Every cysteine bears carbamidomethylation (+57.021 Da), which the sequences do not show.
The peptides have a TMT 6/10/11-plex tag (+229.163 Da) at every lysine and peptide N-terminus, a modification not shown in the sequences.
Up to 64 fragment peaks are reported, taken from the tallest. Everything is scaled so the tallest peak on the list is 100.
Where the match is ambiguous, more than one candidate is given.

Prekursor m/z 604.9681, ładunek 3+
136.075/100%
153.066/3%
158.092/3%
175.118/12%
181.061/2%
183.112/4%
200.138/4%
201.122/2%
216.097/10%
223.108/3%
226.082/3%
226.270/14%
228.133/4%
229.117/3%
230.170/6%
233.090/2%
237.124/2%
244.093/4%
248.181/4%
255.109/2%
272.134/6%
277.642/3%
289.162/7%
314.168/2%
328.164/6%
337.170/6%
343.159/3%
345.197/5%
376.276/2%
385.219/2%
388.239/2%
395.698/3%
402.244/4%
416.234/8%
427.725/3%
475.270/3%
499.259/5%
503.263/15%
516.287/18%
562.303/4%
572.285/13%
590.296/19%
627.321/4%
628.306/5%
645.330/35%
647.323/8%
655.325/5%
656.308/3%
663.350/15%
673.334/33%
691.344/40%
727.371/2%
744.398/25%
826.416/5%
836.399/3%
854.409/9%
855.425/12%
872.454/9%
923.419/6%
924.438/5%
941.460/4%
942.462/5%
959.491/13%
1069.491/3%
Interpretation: DASSTYSQVENLNR - 99%
Elemental formula: C72[13C]4H122N21[15N]O29
Error: -1.5 ppm
Cleavages seen: 13 of 13
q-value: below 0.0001
Protein: Leucine-rich repeat and WD repeat-containing protein 1 (LRWD1, Q9UFC0)
Ion assignments:
  136.075 Imm-Y
  691.344 b5+
  645.330 y5+
  673.334 b5-H2O+
  744.398 y6+
  590.296 b4+
  516.287 y4+
  663.350 a5+
  503.263 b3+
  572.285 b4-H2O+
  959.491 y8+
  175.118 y1+
  855.425 y7-NH3+
  216.097 int SQ
  872.454 y7+
  854.409 b6+
  416.234 b2+
  289.162 y2+
  272.134 y2-NH3+
  230.170 tag ion
  923.419 b7-H2O+
  345.197 b1+
  826.416 a6+
  628.306 y5-NH3+
  942.462 y8-NH3+
  499.259 y4-NH3+
  562.303 a4+
  402.244 y3+
  200.138 int QV-CO
  244.093 int EN
  627.321 y5-H2O+
  228.133 int QV
  836.399 b6-H2O+
  158.092 y1-NH3+
  427.725 y7-H2O++
  343.159 int VEN
  229.117 int VE
  226.082 int EN-H2O
  1069.491 b8+
  475.270 a3+
  385.219 y3-NH3+
  314.168 y5-H2O++
  727.371 y6-NH3+
  388.239 a2+
  201.122 int VE-CO

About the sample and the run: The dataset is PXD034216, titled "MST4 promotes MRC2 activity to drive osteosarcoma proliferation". The sample was taken from Homo sapiens. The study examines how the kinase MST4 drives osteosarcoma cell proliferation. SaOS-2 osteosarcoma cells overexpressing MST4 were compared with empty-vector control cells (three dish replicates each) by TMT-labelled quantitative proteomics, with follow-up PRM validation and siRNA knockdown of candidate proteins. Recorded for this sample: strain: SaOS-2; material: osteosarcoma cells; tmt mix: MST4 overexpression and empty vector control, three replicates each. The digest was prepared with trypsin. MS instrument: Orbitrap Fusion | fragmentation: HCD.